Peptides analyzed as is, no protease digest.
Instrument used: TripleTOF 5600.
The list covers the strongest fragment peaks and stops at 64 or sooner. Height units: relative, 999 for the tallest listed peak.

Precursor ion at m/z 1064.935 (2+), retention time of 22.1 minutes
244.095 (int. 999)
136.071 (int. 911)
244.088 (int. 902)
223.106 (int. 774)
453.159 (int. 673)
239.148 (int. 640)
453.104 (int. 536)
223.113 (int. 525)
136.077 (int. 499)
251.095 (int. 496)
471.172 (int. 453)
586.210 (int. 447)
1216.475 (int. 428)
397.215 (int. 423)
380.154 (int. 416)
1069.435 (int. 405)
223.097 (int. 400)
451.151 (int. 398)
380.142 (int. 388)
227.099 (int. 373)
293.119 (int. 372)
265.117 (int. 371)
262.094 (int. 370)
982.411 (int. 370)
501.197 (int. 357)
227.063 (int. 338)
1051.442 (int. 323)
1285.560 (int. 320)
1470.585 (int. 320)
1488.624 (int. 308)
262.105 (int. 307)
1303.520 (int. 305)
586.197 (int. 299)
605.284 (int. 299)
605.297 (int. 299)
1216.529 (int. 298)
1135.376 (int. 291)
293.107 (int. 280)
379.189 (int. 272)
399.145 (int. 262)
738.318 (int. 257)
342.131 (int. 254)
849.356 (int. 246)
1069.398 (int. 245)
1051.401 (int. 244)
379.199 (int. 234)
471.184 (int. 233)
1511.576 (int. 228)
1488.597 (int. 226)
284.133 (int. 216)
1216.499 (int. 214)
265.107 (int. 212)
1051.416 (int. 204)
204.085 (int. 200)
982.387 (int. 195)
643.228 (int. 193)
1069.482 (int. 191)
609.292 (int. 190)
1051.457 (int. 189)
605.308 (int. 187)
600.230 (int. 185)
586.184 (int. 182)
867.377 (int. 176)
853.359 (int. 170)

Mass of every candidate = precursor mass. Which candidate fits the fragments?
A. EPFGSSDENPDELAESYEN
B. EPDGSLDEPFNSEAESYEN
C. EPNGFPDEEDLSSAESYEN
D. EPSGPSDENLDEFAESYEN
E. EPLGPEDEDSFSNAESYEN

Candidate E.

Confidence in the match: secure, 99%
Explained peaks: 262.105 = y2, 227.099 = b2, 397.215 = b4, 738.318 = b7, 867.377 = b8, 982.411 = b9, 1069.435 = b10, 1216.499 = b11, 1303.520 = b12, 1488.624 = b14, 244.095 = y2-18, 1488.597 = y13-18, 379.199 = b4-18, 605.297 = b6-18, 849.356 = b8-18, 1051.416 = b10-18, 1285.560 = b12-18, 1470.585 = b14-18, 342.131 = int PED, 380.142 = int ESY, 471.172 = int PEDE, 586.197 = int PEDED, 609.292 = int PLGPED, 136.077 = immonium Y